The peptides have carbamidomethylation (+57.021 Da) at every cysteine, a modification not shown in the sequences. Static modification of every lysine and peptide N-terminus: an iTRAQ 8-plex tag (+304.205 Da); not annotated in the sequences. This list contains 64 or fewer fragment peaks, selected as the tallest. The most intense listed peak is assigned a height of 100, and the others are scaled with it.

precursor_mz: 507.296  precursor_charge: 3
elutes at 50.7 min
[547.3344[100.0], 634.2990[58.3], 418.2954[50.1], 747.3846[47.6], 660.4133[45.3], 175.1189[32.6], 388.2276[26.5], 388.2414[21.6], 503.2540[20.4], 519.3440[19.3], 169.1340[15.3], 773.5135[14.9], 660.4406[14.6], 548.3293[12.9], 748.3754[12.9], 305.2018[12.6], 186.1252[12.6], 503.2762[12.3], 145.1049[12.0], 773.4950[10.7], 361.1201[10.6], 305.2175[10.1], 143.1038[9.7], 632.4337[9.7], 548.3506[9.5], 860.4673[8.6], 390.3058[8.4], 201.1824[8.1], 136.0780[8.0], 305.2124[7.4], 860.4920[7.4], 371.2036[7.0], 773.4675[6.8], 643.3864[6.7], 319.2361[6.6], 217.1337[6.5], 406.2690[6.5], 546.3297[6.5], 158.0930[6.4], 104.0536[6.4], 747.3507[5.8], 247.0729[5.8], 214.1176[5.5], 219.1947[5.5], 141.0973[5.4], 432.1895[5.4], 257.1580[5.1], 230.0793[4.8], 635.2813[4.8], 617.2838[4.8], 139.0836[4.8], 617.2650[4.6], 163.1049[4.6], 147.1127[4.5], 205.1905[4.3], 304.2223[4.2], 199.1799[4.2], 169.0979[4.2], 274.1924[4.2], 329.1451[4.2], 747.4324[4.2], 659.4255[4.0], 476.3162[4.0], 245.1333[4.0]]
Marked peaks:
Imm-M	104.0536
y1-NH3	158.0930
y1	175.1189
NV-CO internal	186.1252
NV internal	214.1176
DN internal	230.0793
LM internal	245.1333
MD internal	247.0729
y2-NH3	257.1580
y2	274.1924
cleaved tag	305.2124
DNV internal	329.1451
MDN internal	361.1201
y3-NH3	371.2036
y3	388.2276
a1	390.3058
b1	418.2954
y4	503.2540
a2	519.3440
b2	547.3344
y5-NH3	617.2650
a3	632.4337
y5	634.2990
b3	660.4133
y6	747.3846
b4	773.5135
y7	860.4673
Peptide call: LELLLMDNVR 99%
Modified residues: only the fixed ones
Elemental formula: C60[13C]7H118N17[15N]O19S
Monoisotopic mass: 1518.8747 Da
Bonds covered: 9 of 9
Measured neutral mass: 1518.866 Da
Residues whose order the peaks leave open: none

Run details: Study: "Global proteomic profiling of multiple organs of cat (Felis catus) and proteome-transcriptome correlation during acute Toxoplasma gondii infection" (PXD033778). Taxonomy: Felis catus. The sample: time: 7 days post-infection. Digestion enzyme: trypsin. Instrument for these spectra: TripleTOF 5600.